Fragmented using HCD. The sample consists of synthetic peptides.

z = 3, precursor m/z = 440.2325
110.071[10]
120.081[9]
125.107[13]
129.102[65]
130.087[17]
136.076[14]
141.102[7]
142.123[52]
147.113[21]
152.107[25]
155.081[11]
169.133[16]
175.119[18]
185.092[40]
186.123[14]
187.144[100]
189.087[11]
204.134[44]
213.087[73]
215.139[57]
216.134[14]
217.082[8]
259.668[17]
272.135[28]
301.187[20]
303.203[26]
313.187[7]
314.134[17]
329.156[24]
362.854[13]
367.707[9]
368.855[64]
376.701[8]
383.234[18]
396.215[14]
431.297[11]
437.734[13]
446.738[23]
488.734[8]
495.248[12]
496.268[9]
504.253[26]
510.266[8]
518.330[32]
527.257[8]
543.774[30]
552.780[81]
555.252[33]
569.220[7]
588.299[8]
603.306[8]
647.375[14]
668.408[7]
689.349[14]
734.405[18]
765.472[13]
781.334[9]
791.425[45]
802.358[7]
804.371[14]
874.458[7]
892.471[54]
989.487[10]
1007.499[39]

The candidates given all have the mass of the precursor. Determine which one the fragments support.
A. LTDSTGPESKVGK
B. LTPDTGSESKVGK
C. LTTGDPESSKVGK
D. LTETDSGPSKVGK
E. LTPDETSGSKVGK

Answer B: LTPDTGSESKVGK.

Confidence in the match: confident
Peak labels:
m/z 147.11: y1
m/z 204.13: y2
m/z 303.20: y3
m/z 152.11: y3++
m/z 431.30: y4
m/z 518.33: y5
m/z 259.67: y5++
m/z 647.38: y6
m/z 734.41: y7
m/z 367.71: y7++
m/z 791.43: y8
m/z 396.22: y8++
m/z 892.47: y9
m/z 446.74: y9++
m/z 1007.50: y10
m/z 504.25: y10++
m/z 552.78: y11++
m/z 368.86: y11+++
m/z 603.31: y12++
m/z 215.14: b2
m/z 129.10: y1-H2O
m/z 130.09: y1-NH3
m/z 186.12: y2-H2O
m/z 874.46: y9-H2O
m/z 437.73: y9-H2O++
m/z 989.49: y10-H2O
m/z 495.25: y10-H2O++
m/z 543.77: y11-H2O++
m/z 187.14: a2
m/z 185.09: int(PD-CO)
m/z 189.09: int(DT-CO)
m/z 213.09: int(PD)
m/z 216.13: int(SK)
m/z 217.08: int(DT)
m/z 314.13: int(TPD)